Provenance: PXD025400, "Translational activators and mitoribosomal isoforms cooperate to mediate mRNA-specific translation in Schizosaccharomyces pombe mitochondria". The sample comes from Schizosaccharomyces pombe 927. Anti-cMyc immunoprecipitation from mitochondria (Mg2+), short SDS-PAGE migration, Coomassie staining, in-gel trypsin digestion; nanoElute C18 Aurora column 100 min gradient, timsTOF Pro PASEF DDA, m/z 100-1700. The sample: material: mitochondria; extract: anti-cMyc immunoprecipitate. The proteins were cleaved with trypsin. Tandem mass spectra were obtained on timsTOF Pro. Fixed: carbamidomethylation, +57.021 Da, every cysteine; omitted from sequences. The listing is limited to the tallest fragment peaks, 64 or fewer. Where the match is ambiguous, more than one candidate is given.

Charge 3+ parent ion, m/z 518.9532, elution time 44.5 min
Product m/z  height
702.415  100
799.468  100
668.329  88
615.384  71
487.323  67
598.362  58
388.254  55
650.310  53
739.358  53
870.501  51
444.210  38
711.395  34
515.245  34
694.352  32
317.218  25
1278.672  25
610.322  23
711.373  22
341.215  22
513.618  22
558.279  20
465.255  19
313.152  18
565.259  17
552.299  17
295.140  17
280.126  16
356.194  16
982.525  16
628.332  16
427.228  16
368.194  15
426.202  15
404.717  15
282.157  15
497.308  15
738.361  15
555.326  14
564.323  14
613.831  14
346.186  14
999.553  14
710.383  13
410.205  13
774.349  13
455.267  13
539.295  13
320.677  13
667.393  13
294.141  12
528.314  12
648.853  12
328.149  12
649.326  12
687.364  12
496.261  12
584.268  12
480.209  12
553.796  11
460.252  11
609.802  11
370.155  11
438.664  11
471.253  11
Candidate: QLGEKEAPSQVAGLK
Confidence: almost certain, 99%
Molecular formula: C67H115N19O23 | Error: -2.3 ppm | Intensity explained: 54% | Backbone bonds with an ion: 9 of 14 | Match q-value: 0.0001 | Source protein: Probable NADH-ubiquinone oxidoreductase C947.15c, mitochondrial (SPBC947.15c, O43090) | Position in protein: 452-466 | Protein's organism: Schizosaccharomyces pombe | Observed mass: 1553.838 Da | Residues whose order the peaks leave open: Q1-E4, G13-K15
Assignments:
| m/z | ion |
|---|---|
| 295.140 | internal-PSQ-H2O |
| 313.152 | internal-PSQ |
| 317.218 | y3 |
| 356.194 | internal-QVAG |
| 388.254 | y4 |
| 410.205 | b4-H2O |
| 427.228 | b8^2+ |
| 444.210 | internal-GEKE |
| 487.323 | y5 |
| 555.326 | y11-H2O^2+ |
| 564.323 | y11^2+ |
| 598.362 | y6-NH3 |
| 615.384 | y6 |
| 648.853 | y13-NH3^2+ |
| 668.329 | b6-NH3 |
| 702.415 | y7 |
| 739.358 | b7-NH3 |
| 799.468 | y8 |
| 870.501 | y9 |
| 982.525 | y10-NH3 |
| 999.553 | y10 |